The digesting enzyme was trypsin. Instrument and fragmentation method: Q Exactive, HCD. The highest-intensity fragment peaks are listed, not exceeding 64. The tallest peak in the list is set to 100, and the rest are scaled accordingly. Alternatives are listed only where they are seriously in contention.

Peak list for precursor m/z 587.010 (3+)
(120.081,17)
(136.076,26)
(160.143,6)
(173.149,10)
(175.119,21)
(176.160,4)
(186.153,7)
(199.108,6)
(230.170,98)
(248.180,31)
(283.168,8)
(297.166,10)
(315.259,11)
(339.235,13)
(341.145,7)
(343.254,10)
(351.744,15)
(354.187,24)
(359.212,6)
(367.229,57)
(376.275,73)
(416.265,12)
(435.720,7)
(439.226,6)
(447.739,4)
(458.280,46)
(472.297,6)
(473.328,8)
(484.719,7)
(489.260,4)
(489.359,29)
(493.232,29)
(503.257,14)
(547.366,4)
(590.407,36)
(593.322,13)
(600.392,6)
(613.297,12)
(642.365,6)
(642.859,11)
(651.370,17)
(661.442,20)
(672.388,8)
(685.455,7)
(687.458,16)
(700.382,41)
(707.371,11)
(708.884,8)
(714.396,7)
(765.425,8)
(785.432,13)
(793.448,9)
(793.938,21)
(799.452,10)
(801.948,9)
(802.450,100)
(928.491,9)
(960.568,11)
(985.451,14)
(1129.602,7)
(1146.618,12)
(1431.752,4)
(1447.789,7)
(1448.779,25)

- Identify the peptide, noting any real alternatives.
  (+229.16)-IDQNVEELK(+229.16)GR, 99%

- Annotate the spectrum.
  230.170 intact tag, 458.280 b2, 700.382 b4, 175.119 y1, 651.370 y9++, 351.744 y4++, 416.265 y5++, 315.259 a1, 960.568 y6, 642.859 y9-NH3++, 799.452 b5, 343.254 b1, 928.491 b6, 708.884 y10++, 672.388 a4, 685.455 y4-NH3, 600.392 int(ELK(+229.16)), 642.365 y9-H2O++
Looks chimeric with: (+229.16)-HPENYDLATLK(+229.16) [z=3] - 376.275 y1, 489.359 y2, 590.407 y3, 593.322 b3, 661.442 y4, 707.371 b4, 985.451 b6